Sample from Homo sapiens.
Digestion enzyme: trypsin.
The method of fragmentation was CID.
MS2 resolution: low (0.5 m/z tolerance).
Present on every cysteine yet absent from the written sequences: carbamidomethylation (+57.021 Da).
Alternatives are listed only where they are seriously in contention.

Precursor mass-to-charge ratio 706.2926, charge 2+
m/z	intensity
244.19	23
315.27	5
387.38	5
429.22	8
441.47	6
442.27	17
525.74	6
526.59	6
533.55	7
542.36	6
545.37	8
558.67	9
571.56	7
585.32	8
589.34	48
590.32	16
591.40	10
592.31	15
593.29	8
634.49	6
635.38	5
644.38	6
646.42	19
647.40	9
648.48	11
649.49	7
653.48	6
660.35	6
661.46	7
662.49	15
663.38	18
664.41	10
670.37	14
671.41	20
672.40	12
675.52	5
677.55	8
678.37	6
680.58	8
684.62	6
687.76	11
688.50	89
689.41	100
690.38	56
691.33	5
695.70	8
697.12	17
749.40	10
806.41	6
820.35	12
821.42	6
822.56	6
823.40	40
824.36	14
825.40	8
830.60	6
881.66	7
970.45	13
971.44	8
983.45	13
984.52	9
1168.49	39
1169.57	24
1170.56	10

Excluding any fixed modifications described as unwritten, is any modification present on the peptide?
Yes. On the peptide: oxidation on M7.

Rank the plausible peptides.
QWNYACM[+15.9949]PTPQ
Confidence: 99%

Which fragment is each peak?
244.19 y_2 +PQ, 442.27 y_4 +PT, 589.34 y_5 +M[+15.9949], 749.40 y_6 +C, 820.35 y_7 +A, 983.45 y_8 +Y, 315.27 b_2 +QW, 429.22 b_3 +N, 592.31 b_4 +Y, 663.38 b_5 +A, 823.40 b_6 +C, 970.45 b_7 +M[+15.9949], 1168.49 b_9 +PT, 646.42 b_5-NH3, 806.41 b_6-NH3, 590.32 y_5 isotope, 647.40 b_5-NH3 isotope, 664.41 b_5 isotope, 821.42 y_7 isotope, 824.36 b_6 isotope, 971.44 b_7 isotope, 984.52 y_8 isotope, 1169.57 b_9 isotope

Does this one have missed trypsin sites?
Zero missed sites.